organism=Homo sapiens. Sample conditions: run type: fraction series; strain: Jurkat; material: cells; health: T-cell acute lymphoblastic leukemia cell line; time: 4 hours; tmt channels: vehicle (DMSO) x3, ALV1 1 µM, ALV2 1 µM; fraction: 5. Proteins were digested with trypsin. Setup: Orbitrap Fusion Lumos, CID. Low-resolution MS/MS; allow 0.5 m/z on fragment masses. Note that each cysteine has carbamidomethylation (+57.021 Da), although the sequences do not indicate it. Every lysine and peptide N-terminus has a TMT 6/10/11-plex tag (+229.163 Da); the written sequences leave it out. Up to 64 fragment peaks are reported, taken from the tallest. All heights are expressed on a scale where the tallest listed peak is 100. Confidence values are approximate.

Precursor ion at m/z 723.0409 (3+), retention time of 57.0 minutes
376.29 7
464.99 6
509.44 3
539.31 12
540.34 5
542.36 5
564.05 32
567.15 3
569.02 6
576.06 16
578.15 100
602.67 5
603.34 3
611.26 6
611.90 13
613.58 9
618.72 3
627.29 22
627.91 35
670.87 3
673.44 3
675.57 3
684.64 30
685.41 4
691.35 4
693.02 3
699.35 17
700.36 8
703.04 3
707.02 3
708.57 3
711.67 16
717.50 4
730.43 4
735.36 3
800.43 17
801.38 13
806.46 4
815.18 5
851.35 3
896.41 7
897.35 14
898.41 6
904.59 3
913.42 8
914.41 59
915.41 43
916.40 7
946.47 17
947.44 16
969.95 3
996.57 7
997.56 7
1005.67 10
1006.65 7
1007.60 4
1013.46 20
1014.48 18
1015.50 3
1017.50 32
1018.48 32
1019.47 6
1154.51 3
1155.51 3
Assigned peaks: y1 at 376.29, y2 at 539.31, y3 at 699.35, y4 at 800.43, y5 at 914.41, y6 at 1013.46, y7²⁺ at 576.06, y8²⁺ at 611.26, b3 at 542.36, b4 at 673.44, b5 at 730.43, b7 at 946.47, b8 at 1017.50, b9 at 1154.51, b9²⁺ at 578.15, b10²⁺ at 627.29, b11²⁺ at 684.64, y5-NH3 at 897.35, y2+i at 540.34, y3+i at 700.36, y5-NH3+i at 898.41, y5+i at 915.41
Best hit: IAQMGSEAHVNTCYK (confidence 99%)
Mods: only the fixed ones
Share of listed intensity explained: 57%
Protein match: MOB kinase activator 3A (MOB3A, Q96BX8)
Neutral mass: 2166.101 Da
Residues whose order the peaks leave open: I1-Q3, S6-E7